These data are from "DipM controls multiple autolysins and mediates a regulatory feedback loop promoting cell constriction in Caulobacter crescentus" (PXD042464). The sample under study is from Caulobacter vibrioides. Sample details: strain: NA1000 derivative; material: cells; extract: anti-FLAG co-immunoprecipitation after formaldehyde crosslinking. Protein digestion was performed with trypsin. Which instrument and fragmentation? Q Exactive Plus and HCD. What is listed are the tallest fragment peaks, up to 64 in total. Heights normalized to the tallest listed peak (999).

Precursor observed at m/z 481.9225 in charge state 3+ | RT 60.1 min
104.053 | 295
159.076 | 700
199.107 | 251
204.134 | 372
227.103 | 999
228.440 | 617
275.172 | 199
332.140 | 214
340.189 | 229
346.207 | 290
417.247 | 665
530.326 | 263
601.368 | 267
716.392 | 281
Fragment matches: y2+ +GK (204.13), y3+ +A (275.17), y4+ +A (346.21), y5+ +A (417.25), y6+ +L (530.33), y7+ +A (601.37), y8+ +D (716.39), b2+ +SA (159.08), int(PE-CO) (199.11), int(PE) (227.10), int(PEL) (340.19), imm M (104.05)
Likeliest peptide: SAVPELMDALAAAGK - 99%
Calculated mass: 1442.7439 Da; Precursor error: +1.2 ppm; Matched intensity: 85%; Bonds covered: 8 of 14; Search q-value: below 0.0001; Protein's organism: Caulobacter vibrioides; Order taken from the database: S1-A2, V3-M7, G14-K15